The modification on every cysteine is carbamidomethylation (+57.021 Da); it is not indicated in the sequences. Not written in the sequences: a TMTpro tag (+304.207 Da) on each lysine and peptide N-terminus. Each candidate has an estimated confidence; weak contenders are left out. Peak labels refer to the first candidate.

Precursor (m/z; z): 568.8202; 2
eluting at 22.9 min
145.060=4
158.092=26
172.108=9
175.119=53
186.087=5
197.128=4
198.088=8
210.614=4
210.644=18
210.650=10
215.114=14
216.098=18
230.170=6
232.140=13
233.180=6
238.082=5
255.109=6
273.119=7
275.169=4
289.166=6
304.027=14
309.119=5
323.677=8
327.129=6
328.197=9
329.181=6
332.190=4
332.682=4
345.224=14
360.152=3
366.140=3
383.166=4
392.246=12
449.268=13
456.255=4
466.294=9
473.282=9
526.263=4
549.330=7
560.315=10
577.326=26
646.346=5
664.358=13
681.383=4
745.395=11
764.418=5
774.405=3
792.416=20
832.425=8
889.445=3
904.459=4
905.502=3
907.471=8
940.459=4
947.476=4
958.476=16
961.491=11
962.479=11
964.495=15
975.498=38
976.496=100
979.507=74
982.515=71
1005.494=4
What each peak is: 158.09 [y1-NH3+], 175.12 [y1+], 215.11 [y2-NH3+], 232.14 [y2+], 255.11 [GQS-H2O internal], 273.12 [GQS internal], 328.20 [y3-NH3+], 329.18 [SQL internal], 345.22 [y3+], 392.25 [b1+], 449.27 [b2+], 456.26 [y4-NH3+], 473.28 [y4+], 549.33 [a3+], 560.32 [y5+], 577.33 [b3+], 646.35 [b4-H2O+], 664.36 [b4+], 745.40 [y7+], 764.42 [a5+], 774.41 [b5-H2O+], 792.42 [b5+], 905.50 [b6+]
Leading candidate: SGQSQLGR
Posterior probability: 99%
Mods: only the fixed ones; Theoretical neutral mass: 1135.6270 Da; Explained intensity: 35%; Organism: Rattus norvegicus

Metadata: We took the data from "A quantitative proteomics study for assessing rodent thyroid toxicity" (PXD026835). The sample was sourced from Rattus norvegicus. Sample conditions: strain: Wistar (RjHan:WI), male; material: liver; fraction: 2. The protein sample was treated with trypsin for digestion. The peptide ions were fragmented by HCD; the mass spectrometer was Q Exactive HF.